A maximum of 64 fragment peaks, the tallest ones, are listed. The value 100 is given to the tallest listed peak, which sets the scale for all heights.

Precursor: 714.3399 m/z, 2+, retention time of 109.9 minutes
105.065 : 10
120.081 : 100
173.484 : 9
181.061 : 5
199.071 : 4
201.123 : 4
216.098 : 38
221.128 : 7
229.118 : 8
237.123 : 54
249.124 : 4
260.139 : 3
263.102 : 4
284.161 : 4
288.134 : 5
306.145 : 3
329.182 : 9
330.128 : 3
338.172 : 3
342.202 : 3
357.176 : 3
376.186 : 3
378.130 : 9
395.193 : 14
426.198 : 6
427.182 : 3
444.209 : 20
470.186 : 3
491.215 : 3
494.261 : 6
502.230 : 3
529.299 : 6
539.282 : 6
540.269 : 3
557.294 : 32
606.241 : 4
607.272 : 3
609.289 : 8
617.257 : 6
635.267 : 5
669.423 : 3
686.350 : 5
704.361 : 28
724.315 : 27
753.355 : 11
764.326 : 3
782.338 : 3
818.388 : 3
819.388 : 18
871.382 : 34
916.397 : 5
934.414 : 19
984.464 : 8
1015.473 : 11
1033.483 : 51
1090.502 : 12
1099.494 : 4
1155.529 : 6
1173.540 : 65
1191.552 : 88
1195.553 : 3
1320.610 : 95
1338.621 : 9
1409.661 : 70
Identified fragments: y(2) +FA 237.123; y(3) +T 338.172; y(4) +G 395.193; y(5) +V 494.261; y(6) +D 609.289; y(7) +D 724.315; y(8) +F 871.382; y(9) +L 984.464; y(10) +D 1099.494; b(2) +SQ 216.098; b(3) +L 329.182; b(4) +D 444.209; b(5) +L 557.294; b(6) +F 704.361; b(7) +D 819.388; b(8) +D 934.414; b(9) +V 1033.483; b(10) +G 1090.502; b(11) +T 1191.552; b(12) +F 1338.621; b(2)-NH3 199.071; b(4)-H2O 426.198; b(4)-NH3 427.182; b(5)-H2O 539.282; b(5)-NH3 540.269; b(6)-H2O 686.350; b(8)-H2O 916.397; b(9)-H2O 1015.473; b(11)-H2O 1173.540; b(12)-H2O 1320.610; a(5) 529.299; LD-CO internal 201.123; TF-CO internal 221.128; LD internal 229.118; TF internal 249.124; FD internal 263.102; GTF-H2O internal 288.134; GTF internal 306.145; DDV internal 330.128; LDL internal 342.202; QLD internal 357.176; DLF internal 376.186; FDD internal 378.130; DLFD internal 491.215; imm(F) 120.081
ID: SQLDLFDDVGTFA, 99%
Elemental formula: C64H94N14O23
Mass error: +2.5 ppm
Share of listed intensity explained: 84%
Bonds covered: 11 of 12
Neutral mass: 1426.665 Da
Order not shown by the fragments: S1-Q2

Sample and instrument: Taxon: Homo sapiens. Recorded for this sample: run type: fraction series; strain: SK-N-MC expressing HLA-A*02:01; material: cells; health: Ewing sarcoma; treatment: untreated; extract: HLA class I peptides (bb7.2 immunoprecipitation); fraction: 9. Protease treatment was omitted before the peptides were measured. Note that the instrument was Orbitrap Fusion.